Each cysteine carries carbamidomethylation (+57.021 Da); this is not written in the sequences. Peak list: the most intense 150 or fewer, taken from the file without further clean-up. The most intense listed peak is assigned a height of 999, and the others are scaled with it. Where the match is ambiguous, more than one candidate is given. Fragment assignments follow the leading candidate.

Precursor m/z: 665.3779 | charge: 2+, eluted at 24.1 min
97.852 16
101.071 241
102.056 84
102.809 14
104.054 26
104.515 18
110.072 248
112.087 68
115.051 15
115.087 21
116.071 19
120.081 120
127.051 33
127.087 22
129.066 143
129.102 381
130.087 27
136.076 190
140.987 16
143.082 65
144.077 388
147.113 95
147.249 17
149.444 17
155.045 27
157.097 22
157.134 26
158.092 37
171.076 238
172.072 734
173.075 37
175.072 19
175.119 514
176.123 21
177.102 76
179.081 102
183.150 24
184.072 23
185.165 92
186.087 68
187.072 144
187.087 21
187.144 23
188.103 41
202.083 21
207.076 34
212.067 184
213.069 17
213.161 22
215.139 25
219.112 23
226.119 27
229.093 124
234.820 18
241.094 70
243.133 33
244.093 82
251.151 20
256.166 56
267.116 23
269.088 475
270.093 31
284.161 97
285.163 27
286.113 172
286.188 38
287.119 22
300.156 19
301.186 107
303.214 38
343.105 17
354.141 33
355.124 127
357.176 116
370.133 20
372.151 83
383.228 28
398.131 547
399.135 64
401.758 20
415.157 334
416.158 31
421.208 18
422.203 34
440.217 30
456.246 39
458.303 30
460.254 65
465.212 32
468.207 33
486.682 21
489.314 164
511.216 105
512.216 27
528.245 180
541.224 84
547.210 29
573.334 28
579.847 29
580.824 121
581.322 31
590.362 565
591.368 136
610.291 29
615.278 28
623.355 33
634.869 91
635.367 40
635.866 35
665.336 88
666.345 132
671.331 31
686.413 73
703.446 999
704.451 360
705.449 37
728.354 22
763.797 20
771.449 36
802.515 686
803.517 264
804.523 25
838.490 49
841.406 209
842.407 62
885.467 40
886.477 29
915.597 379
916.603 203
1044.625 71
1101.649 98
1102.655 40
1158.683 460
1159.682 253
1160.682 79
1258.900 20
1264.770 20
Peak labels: 175.119 -> y1 | 303.214 -> y2 | 489.314 -> y4 | 590.362 -> y5 | 703.446 -> y6 | 802.515 -> y7 | 401.758 -> y7++ | 915.597 -> y8 | 458.303 -> y8++ | 1158.683 -> y11 | 579.847 -> y11++ | 172.072 -> b1 | 229.093 -> b2 | 286.113 -> b3 | 415.157 -> b4 | 528.245 -> b5 | 158.092 -> y1-NH3 | 286.188 -> y2-NH3 | 573.334 -> y5-NH3 | 686.413 -> y6-NH3 | 212.067 -> b2-NH3 | 269.088 -> b3-NH3 | 398.131 -> b4-NH3 | 511.216 -> b5-NH3 | 144.077 -> a1 | 115.051 -> int GG | 185.165 -> int LV-CO | 187.072 -> int GE | 187.144 -> int IT-CO | 213.161 -> int LV | 215.139 -> int IT | 243.133 -> int EL | 244.093 -> int GGE | 300.156 -> int GEL | 357.176 -> int GGEL | 101.071 -> imm. Q | 102.056 -> imm. E | 112.087 -> imm. R-NH3 | 173.075 -> b1 isotope | 176.123 -> y1 isotope | 213.069 -> b2-NH3 isotope | 270.093 -> b3-NH3 isotope | 287.119 -> b3 isotope | 399.135 -> b4-NH3 isotope | 416.158 -> b4 isotope | 512.216 -> b5-NH3 isotope | 591.368 -> y5 isotope | 704.451 -> y6 isotope | 705.449 -> y6 2nd isotope | 803.517 -> y7 isotope | 804.523 -> y7 2nd isotope | 916.603 -> y8 isotope | 1159.682 -> y11 isotope | 1160.682 -> y11 2nd isotope
Best candidate: (carb)-QGGELVITSVKR (0.99)
Modified residues: carbamylation on the N-terminus; Formula: C56H100N18O19; Bonds covered: 10 of 11; Neutral mass: 1328.741 Da; Order not fixed by the main ion series: S9-V10

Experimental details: Sample organism: Homo sapiens. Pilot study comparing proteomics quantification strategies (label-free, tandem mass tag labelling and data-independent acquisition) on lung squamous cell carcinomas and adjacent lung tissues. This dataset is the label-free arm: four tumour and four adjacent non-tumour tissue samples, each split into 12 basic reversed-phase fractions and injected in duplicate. Enzyme used for proteolysis: trypsin. Precursor fragmentation: HCD.